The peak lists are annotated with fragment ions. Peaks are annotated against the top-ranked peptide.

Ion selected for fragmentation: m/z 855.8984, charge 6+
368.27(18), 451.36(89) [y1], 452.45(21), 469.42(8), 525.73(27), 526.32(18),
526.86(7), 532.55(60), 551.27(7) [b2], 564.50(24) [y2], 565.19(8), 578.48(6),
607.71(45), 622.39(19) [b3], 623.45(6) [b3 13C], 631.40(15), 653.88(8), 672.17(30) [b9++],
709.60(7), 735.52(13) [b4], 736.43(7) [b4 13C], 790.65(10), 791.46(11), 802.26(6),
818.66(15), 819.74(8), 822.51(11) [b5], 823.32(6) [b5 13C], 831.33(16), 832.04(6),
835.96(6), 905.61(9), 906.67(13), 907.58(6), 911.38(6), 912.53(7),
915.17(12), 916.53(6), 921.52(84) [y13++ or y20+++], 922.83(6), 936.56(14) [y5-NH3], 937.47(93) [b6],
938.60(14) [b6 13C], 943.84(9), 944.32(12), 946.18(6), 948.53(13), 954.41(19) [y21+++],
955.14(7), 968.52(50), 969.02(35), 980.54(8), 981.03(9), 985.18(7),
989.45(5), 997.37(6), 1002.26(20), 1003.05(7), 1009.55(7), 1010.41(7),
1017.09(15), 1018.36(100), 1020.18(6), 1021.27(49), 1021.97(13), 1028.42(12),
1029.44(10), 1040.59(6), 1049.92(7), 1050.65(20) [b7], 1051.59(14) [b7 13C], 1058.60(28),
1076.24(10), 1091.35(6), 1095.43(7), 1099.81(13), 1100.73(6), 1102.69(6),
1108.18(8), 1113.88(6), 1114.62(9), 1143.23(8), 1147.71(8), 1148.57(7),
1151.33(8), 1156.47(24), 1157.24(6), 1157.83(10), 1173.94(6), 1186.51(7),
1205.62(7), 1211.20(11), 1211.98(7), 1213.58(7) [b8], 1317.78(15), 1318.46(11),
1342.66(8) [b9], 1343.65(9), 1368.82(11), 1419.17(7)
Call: (+304.21)-FVAISDLYEPIDDGSESQVFC(+57.02)SC(+57.02)SYDATTHFETTC(+57.02)NDIK(+304.21) (confidence 0.90)
Mods: a TMTpro tag on the N-terminus, carbamidomethylation on C21, carbamidomethylation on C23, carbamidomethylation on C35 and a TMTpro tag on K39 | Explained intensity: 31% | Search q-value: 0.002 | Protein match: Rab GDP dissociation inhibitor alpha (Gdi1, P50396) | Protein positions: 380-418 | Observed mass: 5129.347 Da | Order not fixed by the main ion series: F1-V2, P10-Q18, V19-D37

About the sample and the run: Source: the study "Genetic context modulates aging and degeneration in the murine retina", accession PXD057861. Origin (species): Mus musculus. Conditions of this sample: material: retina; mixed conditions: nine mouse strains at 4, 12 and 18 months, both sexes, plus pooled carrier channel. Digestion protease: trypsin. Recorded with CID fragmentation (instrument: Orbitrap Eclipse). MS2 resolution: low (0.5 m/z tolerance).